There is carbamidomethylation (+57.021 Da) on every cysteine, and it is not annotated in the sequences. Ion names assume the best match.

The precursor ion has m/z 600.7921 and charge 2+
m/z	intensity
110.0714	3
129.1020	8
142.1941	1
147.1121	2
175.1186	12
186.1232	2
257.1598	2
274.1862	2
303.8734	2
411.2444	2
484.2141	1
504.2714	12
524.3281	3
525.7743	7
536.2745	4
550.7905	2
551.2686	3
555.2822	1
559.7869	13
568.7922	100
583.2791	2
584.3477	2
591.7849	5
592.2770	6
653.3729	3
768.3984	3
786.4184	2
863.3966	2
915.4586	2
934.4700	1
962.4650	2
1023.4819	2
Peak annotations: {"110.0714": "immonium H", "175.1186": "y1", "257.1598": "y2-NH3", "274.1862": "y2", "411.2444": "y3", "484.2141": "b4-CH4SO", "504.2714": "y8-CH4SO^2", "524.3281": "y4", "536.2745": "y8^2", "568.7922": "prec-CH4SO^2", "591.7849": "prec-H2O^2", "592.2770": "prec-NH3^2", "653.3729": "y5", "768.3984": "y6", "863.3966": "b7-CH4SO", "962.4650": "b8-CH4SO"}
Proposed sequence: EM(+15.99)RDELHVR [99%]
PTMs: oxidation on M2 | Monoisotopic mass: 1199.5717 Da | Share of listed intensity explained: 76% | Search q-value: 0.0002 | Protein: E3 UFM1-protein ligase 1 (UFL1, O94874) | Residues: 65-73 | Protein's organism: Homo sapiens | Neutral mass: 1199.570 Da | Order not fixed by the main ion series: M2-R3

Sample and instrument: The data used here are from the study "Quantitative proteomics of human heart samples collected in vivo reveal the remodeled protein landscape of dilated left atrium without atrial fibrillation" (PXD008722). The biological source of the sample is Homo sapiens. The sample: material: right atrium biopsy; clinical group: mitral valve regurgitation; fraction: 12. Proteins were cut into peptides with trypsin. Instrument and fragmentation method: Q Exactive, HCD.